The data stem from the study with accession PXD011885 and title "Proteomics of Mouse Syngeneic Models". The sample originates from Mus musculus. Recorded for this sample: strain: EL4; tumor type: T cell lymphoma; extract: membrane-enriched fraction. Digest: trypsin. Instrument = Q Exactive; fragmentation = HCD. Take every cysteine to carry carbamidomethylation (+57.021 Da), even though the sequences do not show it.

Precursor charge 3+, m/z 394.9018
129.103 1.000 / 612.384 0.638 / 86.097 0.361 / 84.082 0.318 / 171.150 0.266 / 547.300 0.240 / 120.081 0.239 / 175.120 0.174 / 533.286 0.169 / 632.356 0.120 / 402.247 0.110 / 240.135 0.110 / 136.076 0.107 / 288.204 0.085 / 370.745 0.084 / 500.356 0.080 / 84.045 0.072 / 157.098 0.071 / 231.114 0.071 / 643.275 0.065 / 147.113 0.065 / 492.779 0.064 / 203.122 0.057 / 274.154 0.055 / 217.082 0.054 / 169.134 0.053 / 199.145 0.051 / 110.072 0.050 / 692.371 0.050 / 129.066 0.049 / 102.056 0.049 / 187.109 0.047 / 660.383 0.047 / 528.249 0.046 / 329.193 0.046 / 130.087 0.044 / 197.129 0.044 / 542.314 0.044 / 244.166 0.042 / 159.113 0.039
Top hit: VVDEKPLNIR - very high
Chemical formula: C52H91N15O16
Precursor error: +5.7 ppm
Share of listed intensity explained: 43%
Bonds covered: 7 of 9
Neutral mass: 1181.684 Da
Identified fragments:
129.103 1.000 <?> / 612.384 0.638 <y5> / 86.097 0.361 <Imm-L/I> / 84.082 0.318 <Imm-K-NH3> / 171.150 0.266 <a2> / 547.300 0.240 <?> / 120.081 0.239 <?> / 175.120 0.174 <y1> / 533.286 0.169 <?> / 632.356 0.120 <?> / 402.247 0.110 <y3> / 240.135 0.110 <?> / 136.076 0.107 <?> / 288.204 0.085 <y2> / 370.745 0.084 <y6(2+)> / 500.356 0.080 <?> / 84.045 0.072 <Imm-E-H2O> / 157.098 0.071 <?> / 231.114 0.071 <?> / 643.275 0.065 <?> / 147.113 0.065 <?> / 492.779 0.064 <y8(2+)> / 203.122 0.057 <?> / 274.154 0.055 <?> / 217.082 0.054 <?> / 169.134 0.053 <?> / 199.145 0.051 <b2> / 110.072 0.050 <?> / 692.371 0.050 <?> / 129.066 0.049 <?> / 102.056 0.049 <Imm-E> / 187.109 0.047 <?> / 660.383 0.047 <?> / 528.249 0.046 <?> / 329.193 0.046 <?> / 130.087 0.044 <?> / 197.129 0.044 <?> / 542.314 0.044 <y9(2+)> / 244.166 0.042 <?> / 159.113 0.039 <?>